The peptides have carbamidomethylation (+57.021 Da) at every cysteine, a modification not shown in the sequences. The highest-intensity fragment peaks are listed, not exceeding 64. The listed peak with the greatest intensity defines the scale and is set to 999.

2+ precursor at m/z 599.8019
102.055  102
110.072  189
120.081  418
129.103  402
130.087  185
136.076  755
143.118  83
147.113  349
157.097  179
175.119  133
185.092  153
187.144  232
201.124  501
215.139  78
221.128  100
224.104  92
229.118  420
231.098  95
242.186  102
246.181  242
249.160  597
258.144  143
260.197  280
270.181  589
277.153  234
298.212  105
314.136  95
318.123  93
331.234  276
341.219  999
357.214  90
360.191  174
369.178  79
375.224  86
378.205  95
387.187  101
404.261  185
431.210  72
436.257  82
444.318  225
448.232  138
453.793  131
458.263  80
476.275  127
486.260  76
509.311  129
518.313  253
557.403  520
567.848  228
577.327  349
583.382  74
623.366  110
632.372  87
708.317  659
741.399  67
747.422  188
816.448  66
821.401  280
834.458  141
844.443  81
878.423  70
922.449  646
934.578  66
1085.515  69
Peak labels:
175.119: y1 +R
448.232: y3 +IC
708.317: y5 +ME
821.401: y6 +I
922.449: y7 +T
1085.515: y8 +Y
277.153: b2 +LY
378.205: b3 +T
318.123: y2-NH3
431.210: y3-NH3
360.191: b3-H2O
249.160: a2
102.055: imm E
136.076: imm Y
Proposed peptide: LYTIMEICR
Confidence: high
PTMs: only the fixed ones | Chemical formula: C52H87N13O15S2 | Monoisotopic mass: 1197.5886 Da | Error: +0.5 ppm | Matched intensity: 29% | Backbone bonds with an ion: 6 of 8 | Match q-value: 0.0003 | From protein: Dynamin-related protein (SHCRBa_165_I15_R_180, A0A059Q333) | Observed mass: 1197.589 Da

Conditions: The protease used was trypsin. Data acquired on Q Exactive.